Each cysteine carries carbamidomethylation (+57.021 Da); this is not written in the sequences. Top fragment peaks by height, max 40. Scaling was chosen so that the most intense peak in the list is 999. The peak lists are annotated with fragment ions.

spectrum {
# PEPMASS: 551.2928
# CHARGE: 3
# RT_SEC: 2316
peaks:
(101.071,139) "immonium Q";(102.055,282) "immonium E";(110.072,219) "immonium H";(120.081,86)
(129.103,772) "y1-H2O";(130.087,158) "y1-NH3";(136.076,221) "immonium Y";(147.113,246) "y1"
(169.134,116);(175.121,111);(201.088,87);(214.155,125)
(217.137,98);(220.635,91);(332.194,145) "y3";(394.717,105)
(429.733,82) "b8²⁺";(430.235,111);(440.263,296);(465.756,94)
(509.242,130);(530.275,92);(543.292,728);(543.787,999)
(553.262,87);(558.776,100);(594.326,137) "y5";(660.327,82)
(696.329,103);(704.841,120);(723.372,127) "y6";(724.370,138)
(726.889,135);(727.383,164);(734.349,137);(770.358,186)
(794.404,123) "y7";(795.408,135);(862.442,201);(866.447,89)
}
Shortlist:
- AKHHLAEAAEYVGQK (90%)
Modifications: none
Chemical formula: C73H114N22O22
Matched intensity: 35%
Cleavage: one end was not made by the enzyme
Order not fixed by the main ion series: A1-A8, Y11-V12, G13-Q14

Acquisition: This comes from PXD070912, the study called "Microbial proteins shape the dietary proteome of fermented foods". Proteins were proteolysed with trypsin. Tandem mass spectra were obtained on Orbitrap Exploris 480 by means of HCD fragmentation.